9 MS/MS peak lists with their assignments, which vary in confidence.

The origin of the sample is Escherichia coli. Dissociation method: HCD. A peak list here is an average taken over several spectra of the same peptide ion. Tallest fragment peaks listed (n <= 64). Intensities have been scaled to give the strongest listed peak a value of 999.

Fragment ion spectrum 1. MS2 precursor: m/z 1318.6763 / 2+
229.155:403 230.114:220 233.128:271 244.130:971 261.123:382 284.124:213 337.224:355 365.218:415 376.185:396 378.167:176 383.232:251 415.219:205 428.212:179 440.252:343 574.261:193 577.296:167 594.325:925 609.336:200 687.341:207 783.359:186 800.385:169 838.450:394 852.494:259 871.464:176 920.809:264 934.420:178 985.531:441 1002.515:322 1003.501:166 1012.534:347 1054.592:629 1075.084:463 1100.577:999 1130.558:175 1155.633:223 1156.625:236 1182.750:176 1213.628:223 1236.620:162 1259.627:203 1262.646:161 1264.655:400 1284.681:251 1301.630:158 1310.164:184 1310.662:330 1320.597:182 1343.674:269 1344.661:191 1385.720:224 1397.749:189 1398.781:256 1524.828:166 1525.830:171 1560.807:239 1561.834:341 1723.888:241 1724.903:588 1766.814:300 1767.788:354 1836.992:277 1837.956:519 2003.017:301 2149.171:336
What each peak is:
y9+: 1054.592
y10+ +T: 1155.633
y11+ +E: 1284.681
y12+ +L: 1397.749
y13+ +Y: 1560.807
y14+ +Y: 1723.888
y15+ +I: 1836.992
b8+: 800.385
y2-NH3+: 229.155
b8-NH3+: 783.359
b20-H2O++: 1130.558
b22-H2O++: 1236.620
precursor-NH3++: 1310.164
y10+ iso1: 1156.625
precursor-NH3++ iso1: 1310.662
y13+ iso1: 1561.834
Proposed sequence: NSGTEPTIIYYLETPPTRDELVK (prob. 90%)

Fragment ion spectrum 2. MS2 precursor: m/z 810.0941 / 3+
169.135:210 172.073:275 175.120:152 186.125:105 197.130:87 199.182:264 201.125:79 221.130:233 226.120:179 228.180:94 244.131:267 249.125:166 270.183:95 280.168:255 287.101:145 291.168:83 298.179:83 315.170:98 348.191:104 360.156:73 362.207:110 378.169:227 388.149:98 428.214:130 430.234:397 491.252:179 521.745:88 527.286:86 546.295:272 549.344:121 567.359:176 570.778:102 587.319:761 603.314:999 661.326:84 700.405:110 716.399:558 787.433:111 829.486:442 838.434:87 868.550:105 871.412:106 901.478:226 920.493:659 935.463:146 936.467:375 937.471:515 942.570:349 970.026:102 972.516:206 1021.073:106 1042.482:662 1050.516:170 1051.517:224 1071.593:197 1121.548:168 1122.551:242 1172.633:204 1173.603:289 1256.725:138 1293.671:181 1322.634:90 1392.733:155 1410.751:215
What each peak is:
y3+ +SGK: 291.168
y4+ +G: 348.191
y6+ +PT: 546.295
y7+ +G: 603.314
y8+ +I: 716.399
y9+ +L: 829.486
y10+ +L: 942.570
y13+ +SNI: 1256.725
y21++: 1021.073
y22++ +T: 1071.593
b2+ +NG: 172.073
b3+ +D: 287.101
b4+ +T: 388.149
y2-H2O+: 186.125
a4+: 360.156
int. SNI: 315.170
Proposed sequence: NGDTSNGVELGKSNILLIGPTGSGK (prob. 90%)

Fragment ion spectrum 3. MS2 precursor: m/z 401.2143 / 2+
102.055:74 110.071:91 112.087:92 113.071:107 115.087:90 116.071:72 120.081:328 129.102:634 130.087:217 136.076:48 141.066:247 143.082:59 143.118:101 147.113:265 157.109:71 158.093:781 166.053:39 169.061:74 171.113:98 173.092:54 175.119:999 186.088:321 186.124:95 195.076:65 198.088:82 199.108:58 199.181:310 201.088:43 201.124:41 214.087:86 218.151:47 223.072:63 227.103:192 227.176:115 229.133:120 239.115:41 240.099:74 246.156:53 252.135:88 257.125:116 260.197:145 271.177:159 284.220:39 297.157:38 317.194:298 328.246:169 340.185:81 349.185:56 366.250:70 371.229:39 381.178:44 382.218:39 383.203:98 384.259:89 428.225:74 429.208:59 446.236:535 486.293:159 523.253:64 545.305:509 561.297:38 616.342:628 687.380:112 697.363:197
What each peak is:
y1+ +R: 175.119
y2+ +A: 246.156
y3+ +A: 317.194
y4+ +E: 446.236
y5+ +V: 545.305
y6+ +A: 616.342
y7+ +A: 687.380
b2+ +NA: 186.088
b3+ +A: 257.125
y1-H2O+: 157.109
y4-H2O+: 428.225
y4-NH3+: 429.208
b2-NH3+: 169.061
b3-H2O+: 239.115
b3-NH3+: 240.099
a2+: 158.093
a3+: 229.133
int. AA-CO: 115.087
int. AA: 143.082
int. AV-CO: 143.118
int. AV: 171.113
int. EA-CO: 173.092
int. EA: 201.088
immonium E: 102.055
immonium R-NH3: 112.087
Proposed sequence: NAAVEAAR (prob. 99%)

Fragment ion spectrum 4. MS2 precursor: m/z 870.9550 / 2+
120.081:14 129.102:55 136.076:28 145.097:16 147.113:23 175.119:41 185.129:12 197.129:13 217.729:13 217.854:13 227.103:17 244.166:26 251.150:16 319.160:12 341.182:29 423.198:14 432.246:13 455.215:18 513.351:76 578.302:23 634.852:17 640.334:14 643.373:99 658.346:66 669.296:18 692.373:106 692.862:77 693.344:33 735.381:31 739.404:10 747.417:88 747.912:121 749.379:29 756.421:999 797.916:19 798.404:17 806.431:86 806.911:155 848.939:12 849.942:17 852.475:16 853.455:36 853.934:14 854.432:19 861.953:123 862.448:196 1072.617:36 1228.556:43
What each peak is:
y1+ +K: 147.113
y2+ +P: 244.166
y4+ +RL: 513.351
y9+: 1072.617
y11++ +GR: 643.373
y13++ +PE: 756.421
b6+: 669.296
b11+: 1228.556
b13++ +RL: 749.379
y1-H2O+: 129.102
y13-H2O++: 747.417
y13-NH3++: 747.912
precursor-H2O++: 861.953
precursor-NH3++: 862.448
int. PE: 227.103
immonium F: 120.081
Proposed sequence: NDPEGRPTVFDRLPK (prob. 90%)

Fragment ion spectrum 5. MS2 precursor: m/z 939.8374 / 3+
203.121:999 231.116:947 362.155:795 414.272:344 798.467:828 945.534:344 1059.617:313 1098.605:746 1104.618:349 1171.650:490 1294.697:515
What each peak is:
y7+: 798.467
y8+ +F: 945.534
y19++: 1098.605
b2+ +MV: 231.116
b3+ +M: 362.155
a2+: 203.121
Proposed sequence: MVMLFTN[Deamidated]SHTIRDVILFPAMRPVK (prob. 60%)

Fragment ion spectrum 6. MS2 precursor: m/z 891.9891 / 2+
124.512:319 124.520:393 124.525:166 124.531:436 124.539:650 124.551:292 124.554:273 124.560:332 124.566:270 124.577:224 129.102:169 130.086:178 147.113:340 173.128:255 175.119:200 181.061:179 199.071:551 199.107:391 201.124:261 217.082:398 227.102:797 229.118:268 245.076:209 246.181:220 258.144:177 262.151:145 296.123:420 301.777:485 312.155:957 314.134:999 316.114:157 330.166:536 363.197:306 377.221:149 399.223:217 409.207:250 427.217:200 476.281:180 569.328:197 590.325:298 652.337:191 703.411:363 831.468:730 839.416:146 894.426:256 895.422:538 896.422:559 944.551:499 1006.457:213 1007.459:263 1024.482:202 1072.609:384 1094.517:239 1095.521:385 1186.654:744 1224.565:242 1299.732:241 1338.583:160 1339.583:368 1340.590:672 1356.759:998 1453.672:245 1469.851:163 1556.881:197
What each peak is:
y1+ +R: 175.119
y2+ +S: 262.151
y3+ +T: 363.197
y4+ +L: 476.281
y5+ +N: 590.325
y6+ +L: 703.411
y7+ +Q: 831.468
y8+ +I: 944.551
y9+ +Q: 1072.609
y10+ +N: 1186.654
y11+ +L: 1299.732
y12+ +G: 1356.759
y13+ +I: 1469.851
y14+ +S: 1556.881
b2+ +PE: 227.102
b3+ +S: 314.134
b4+ +I: 427.217
b8+: 839.416
b3-H2O+: 296.123
b4-H2O+: 409.207
a2+: 199.107
a4+: 399.223
int. SIG: 258.144
int. ESI-H2O: 312.155
int. ESI: 330.166
Proposed sequence: PESIGLNQIQLNLTSR (prob. 99%)

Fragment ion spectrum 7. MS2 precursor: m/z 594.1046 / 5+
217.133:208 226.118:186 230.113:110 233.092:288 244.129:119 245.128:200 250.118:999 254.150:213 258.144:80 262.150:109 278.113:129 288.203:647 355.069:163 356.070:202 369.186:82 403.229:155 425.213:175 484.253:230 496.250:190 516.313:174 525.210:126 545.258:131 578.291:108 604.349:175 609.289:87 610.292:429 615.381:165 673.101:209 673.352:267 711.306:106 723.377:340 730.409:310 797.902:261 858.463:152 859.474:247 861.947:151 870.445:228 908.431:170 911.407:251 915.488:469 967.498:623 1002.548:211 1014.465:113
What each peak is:
y2+ +SR: 262.150
y3+ +Y: 425.213
y4+ +A: 496.250
y5+ +N: 610.292
y6+ +L: 723.377
y7+ +F: 870.445
y8+ +P: 967.498
y8++: 484.253
b2+ +NY: 278.113
y14-H2O++: 797.902
a2+: 250.118
int. PF-CO: 217.133
int. TM: 233.092
int. DK: 244.129
int. PF: 245.128
int. PDR: 369.186
Proposed sequence: NYPDRVLPDRQAVTMDKPFLNAYSR (prob. 90%)

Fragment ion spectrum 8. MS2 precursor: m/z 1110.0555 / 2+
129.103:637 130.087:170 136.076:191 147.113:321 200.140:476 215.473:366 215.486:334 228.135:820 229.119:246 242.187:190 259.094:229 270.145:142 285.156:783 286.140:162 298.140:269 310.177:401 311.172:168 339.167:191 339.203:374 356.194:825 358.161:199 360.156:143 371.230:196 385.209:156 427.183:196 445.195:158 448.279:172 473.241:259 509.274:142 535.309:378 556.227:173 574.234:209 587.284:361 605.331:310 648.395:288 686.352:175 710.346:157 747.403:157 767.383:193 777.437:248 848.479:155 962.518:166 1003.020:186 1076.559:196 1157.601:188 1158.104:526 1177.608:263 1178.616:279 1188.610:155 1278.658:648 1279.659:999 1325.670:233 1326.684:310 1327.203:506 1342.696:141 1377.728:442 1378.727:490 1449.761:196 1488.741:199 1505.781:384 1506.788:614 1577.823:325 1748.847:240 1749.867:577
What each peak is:
y1+ +K: 147.113
y4+ +STI: 448.279
y5+ +S: 535.309
y6+ +L: 648.395
y7+ +E: 777.437
y8+ +A: 848.479
y9+ +N: 962.518
y11+ +TN[Deamidated]: 1178.616
y12+ +T: 1279.659
y13+ +V: 1378.727
y14+ +A: 1449.761
y15+ +G: 1506.788
y16+ +A: 1577.823
y18+ +GD: 1749.867
b2+ +N[Deamidated]L: 229.119
b3+ +G: 286.140
y1-H2O+: 129.103
y1-NH3+: 130.087
y2-H2O+: 242.187
y15-H2O+: 1488.741
b4-H2O+: 339.167
b6-H2O+: 509.274
int. GAV: 228.135
Proposed sequence: N[Deamidated]LGALGDAGAVTTN[Deamidated]NAELSSTIK (prob. 90%); N[Deamidated]LGALGDAGAVTTNN[Deamidated]AELSSTIK (prob. 5%)
Positional isomers that this scan does not fully resolve.

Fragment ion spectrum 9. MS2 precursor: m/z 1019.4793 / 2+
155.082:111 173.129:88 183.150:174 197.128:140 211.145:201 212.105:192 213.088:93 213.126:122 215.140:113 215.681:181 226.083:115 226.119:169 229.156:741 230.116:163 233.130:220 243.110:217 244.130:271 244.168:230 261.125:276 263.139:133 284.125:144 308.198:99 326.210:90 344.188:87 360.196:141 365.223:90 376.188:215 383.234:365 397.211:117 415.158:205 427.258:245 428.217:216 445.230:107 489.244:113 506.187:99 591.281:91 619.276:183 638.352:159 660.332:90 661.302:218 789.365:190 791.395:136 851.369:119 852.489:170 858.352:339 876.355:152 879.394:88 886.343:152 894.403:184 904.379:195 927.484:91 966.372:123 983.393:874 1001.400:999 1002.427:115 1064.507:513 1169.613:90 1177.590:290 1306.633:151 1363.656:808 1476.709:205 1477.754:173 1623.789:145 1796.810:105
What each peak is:
y4+: 489.244
y7+ +FEE: 894.403
y9+ +GL: 1064.507
y10+ +L: 1177.590
y11+ +E: 1306.633
y12+ +G: 1363.656
b2+ +NQ: 243.110
b4+ +GD: 415.158
b2-NH3+: 226.083
int. DFI: 376.188
Proposed sequence: NQGDFIGELGLFEEGQER (prob. 99%)